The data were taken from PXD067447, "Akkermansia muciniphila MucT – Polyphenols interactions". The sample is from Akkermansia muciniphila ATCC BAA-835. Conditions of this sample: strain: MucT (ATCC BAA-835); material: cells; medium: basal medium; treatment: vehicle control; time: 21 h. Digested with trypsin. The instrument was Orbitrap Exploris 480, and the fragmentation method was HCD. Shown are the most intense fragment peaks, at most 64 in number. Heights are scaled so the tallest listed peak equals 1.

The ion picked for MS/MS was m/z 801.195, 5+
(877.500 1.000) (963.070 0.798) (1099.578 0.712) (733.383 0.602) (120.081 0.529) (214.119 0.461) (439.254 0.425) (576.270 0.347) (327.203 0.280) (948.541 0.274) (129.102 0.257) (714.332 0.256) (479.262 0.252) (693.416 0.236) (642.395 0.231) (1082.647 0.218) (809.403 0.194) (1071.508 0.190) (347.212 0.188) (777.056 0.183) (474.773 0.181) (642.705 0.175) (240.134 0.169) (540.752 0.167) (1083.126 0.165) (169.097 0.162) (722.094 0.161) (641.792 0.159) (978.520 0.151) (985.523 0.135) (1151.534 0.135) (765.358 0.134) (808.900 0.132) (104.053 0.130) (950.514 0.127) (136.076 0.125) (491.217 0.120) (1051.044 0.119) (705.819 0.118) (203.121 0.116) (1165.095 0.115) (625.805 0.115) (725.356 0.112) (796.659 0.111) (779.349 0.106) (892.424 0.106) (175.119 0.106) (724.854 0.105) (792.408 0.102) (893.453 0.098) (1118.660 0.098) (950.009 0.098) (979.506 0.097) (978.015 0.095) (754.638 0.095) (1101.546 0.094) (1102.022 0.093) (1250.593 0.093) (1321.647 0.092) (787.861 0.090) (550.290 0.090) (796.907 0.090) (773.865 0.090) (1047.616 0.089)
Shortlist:
1. VNLIGEHTDYNNGFVMPMALDNHCVVAVAPSPVGKHR | 0.90
Formula: C175H273N51O51S3; Calculated mass: 4000.9499 Da; Explained intensity: 53%; Cleavages seen: 14 of 36; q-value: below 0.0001; From protein: Galactokinase (Amuc_0969, B2UQR6); Organism: Akkermansia muciniphila; Order not shown by the fragments: V1-N2, I4-G13, L20-A27, P30-S31, P32-H36
Annotated peaks:
| m/z | ion |
|---|---|
| 877.500 | y8 |
| 1099.578 | y21 2+ |
| 733.383 | y21 3+ |
| 120.081 | immonium F |
| 214.119 | b2 |
| 439.254 | y8 2+ |
| 327.203 | b3 |
| 948.541 | y9 |
| 714.332 | b13 2+ |
| 693.416 | y6 |
| 347.212 | y6 2+ |
| 777.056 | y22 3+ |
| 474.773 | y9 2+ |
| 169.097 | int. AP |
| 985.523 | y19 2+ |
| 104.053 | immonium M |
| 950.514 | y18 2+ M+1 |
| 136.076 | immonium Y |
| 1051.044 | y20 2+ |
| 705.819 | b13-NH3 2+ |
| 1165.095 | y22 2+ |
| 779.349 | b14-NH3 2+ |
| 175.119 | y1 |
| 950.009 | y18 2+ |
| 787.861 | b14 2+ |
| 1047.616 | y10 |